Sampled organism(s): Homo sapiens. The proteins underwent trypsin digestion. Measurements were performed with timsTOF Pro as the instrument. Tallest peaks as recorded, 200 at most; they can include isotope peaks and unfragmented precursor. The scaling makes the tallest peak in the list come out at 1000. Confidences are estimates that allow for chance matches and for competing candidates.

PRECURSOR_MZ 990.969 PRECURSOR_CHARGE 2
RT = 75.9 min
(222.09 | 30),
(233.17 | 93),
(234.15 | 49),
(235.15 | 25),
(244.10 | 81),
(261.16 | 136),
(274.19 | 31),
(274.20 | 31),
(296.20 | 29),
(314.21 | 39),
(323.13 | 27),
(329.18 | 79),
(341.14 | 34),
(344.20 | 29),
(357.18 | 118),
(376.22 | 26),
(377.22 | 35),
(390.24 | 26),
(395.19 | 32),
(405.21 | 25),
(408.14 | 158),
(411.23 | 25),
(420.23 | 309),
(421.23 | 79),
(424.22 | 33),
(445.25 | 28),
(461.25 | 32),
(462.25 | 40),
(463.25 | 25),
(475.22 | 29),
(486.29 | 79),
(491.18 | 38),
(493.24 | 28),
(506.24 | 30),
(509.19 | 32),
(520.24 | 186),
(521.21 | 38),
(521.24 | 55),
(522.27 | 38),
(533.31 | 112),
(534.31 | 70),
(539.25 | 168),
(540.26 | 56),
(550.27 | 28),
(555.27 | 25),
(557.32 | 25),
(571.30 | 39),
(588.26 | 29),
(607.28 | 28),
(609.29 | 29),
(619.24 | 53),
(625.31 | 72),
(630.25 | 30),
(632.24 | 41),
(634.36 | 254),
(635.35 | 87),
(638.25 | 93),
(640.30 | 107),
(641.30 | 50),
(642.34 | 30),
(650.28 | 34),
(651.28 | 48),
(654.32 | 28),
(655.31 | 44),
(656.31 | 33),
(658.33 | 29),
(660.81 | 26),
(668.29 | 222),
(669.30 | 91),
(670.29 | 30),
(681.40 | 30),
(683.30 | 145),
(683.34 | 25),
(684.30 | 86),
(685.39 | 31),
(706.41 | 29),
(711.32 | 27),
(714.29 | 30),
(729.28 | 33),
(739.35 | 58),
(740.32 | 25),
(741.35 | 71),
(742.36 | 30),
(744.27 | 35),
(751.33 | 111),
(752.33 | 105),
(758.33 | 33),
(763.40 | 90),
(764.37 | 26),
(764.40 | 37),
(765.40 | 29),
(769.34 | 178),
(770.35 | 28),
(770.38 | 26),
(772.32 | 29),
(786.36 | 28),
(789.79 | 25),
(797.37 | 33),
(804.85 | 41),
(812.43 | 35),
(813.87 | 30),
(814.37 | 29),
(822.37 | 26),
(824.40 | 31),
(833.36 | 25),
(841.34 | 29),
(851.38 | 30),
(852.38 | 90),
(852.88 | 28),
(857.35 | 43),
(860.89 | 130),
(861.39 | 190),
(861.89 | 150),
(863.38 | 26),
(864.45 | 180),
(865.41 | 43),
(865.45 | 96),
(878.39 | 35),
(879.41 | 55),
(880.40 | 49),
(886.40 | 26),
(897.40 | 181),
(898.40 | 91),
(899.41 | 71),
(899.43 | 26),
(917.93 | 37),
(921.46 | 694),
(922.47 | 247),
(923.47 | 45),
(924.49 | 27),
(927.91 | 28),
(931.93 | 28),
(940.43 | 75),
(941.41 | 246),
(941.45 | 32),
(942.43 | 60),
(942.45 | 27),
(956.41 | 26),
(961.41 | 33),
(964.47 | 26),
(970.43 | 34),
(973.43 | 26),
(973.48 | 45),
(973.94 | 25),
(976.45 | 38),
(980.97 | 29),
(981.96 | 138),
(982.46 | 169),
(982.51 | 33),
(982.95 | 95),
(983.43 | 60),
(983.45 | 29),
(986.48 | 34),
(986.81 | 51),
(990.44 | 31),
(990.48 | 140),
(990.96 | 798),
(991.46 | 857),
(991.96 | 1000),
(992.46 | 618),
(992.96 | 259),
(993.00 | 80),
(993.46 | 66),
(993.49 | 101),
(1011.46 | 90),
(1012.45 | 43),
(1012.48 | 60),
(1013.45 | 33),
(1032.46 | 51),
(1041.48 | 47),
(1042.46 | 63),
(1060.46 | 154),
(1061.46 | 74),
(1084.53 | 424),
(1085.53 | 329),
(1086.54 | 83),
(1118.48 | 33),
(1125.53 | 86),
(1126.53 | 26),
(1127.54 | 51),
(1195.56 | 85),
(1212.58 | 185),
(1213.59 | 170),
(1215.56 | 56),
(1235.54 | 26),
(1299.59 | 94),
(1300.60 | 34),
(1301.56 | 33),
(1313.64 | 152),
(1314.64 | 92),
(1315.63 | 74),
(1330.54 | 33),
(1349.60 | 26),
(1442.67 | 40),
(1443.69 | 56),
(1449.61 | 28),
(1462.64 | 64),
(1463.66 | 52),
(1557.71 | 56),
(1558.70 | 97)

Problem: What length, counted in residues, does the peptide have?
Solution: Its length is 16 residues.

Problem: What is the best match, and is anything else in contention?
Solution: FLYDETQYGTETLWSK - firm, 99%

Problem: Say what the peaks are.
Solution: 233.17 -> a2 | 261.16 -> b2 | 408.14 -> int. YDE | 420.23 -> y3 | 421.23 -> y3 M+1 | 424.22 -> b3 | 461.25 -> y8(2+) | 509.19 -> int. YDET | 533.31 -> y4 | 534.31 -> y4 M+1 | 539.25 -> b4 | 540.26 -> b4 M+1 | 634.36 -> y5 | 640.30 -> a5 | 641.30 -> a5 M+1 | 650.28 -> b5-H2O | 668.29 -> b5 | 741.35 -> a6 | 751.33 -> b6-H2O | 752.33 -> b6-H2O M+1 | 763.40 -> y6 | 764.40 -> y6 M+1 | 765.40 -> y6 M+2 | 769.34 -> b6 | 770.35 -> b6 M+1 | 852.38 -> y14-NH3(2+) | 852.88 -> y14-NH3(2+) M+1 | 860.89 -> y14(2+) | 861.39 -> y14(2+) M+1 | 861.89 -> y14(2+) M+2 | 864.45 -> y7 | 865.45 -> y7 M+1 | 897.40 -> b7 | 898.40 -> b7 M+1 | 899.41 -> b7 M+2 | 921.46 -> y8 | 922.47 -> y8 M+1 | 923.47 -> y8 M+2 | 981.96 -> p-H2O(2+) | 982.46 -> p-H2O(2+) M+1 | 982.95 -> p-H2O(2+) M+2 | 983.45 -> p-H2O(2+) M+3 | 990.96 -> p(2+) | 991.46 -> p(2+) M+1 | 991.96 -> p(2+) M+2 | 992.46 -> p(2+) M+3 | 1032.46 -> a8 | 1042.46 -> b8-H2O | 1060.46 -> b8 | 1061.46 -> b8 M+1 | 1084.53 -> y9 | 1085.53 -> y9 M+1 | 1086.54 -> y9 M+2 | 1195.56 -> y10-NH3 | 1212.58 -> y10 | 1213.59 -> y10 M+1 | 1313.64 -> y11 | 1314.64 -> y11 M+1 | 1315.63 -> y11 M+2 | 1330.54 -> b11-NH3 | 1442.67 -> y12 | 1443.69 -> y12 M+1 | 1557.71 -> y13 | 1558.70 -> y13 M+1

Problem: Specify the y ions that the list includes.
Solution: y3, y4, y5, y6, y7, y8, y9, y10, y11, y12, y13 and y14.

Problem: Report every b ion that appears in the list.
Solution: b2, b3, b4, b5, b6, b7 and b8.

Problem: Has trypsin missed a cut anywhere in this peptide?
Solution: None.

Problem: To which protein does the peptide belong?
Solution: Sacsin (SACS, Q9NZJ4), residues 131 to 146.